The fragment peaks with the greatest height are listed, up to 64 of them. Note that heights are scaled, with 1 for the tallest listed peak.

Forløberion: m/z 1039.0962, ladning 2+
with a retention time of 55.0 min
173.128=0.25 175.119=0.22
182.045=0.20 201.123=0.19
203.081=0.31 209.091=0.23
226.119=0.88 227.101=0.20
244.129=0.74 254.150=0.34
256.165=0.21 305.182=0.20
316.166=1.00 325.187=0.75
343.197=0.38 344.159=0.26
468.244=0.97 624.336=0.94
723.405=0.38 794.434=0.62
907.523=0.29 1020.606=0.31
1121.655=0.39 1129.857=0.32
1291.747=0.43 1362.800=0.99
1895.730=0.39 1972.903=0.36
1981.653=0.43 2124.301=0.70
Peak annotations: 305.182 [y3 +SAK], 468.244 [y4 +Y], 624.336 [y6 +GV], 723.405 [y7 +V], 794.434 [y8 +A], 907.523 [y9 +L], 1020.606 [y10 +L], 1121.655 [y11 +T], 1291.747 [y13 +GL], 1362.800 [y14 +A], 244.129 [b2 +DK], 343.197 [b3 +V], 201.123 [y2-17], 226.119 [b2-18], 227.101 [b2-17], 325.187 [b3-18], 256.165 [internal VGV]
First choice: DKVTATVAGLTLLAVGVYSAK
Certainty: confident, 99%
PTMs: none; Calculated mass: 2076.1831 Da; Error: -2.5 ppm; Share of listed intensity explained: 64%; Bond coverage: 12 of 20; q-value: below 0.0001; Neutral mass: 2076.178 Da

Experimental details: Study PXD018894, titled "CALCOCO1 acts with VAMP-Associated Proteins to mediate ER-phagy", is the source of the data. Sample species: Homo sapiens. Sample details: strain: Flp-In T-REx HEK293; material: cell lysate; genotype: stable expression of EGFP-CALCOCO1; treatment: bait: EGFP-CALCOCO1; extract: GFP immunoprecipitate. The sample was digested using trypsin. Mass spectrometer: Q Exactive. Fragmentation method: HCD.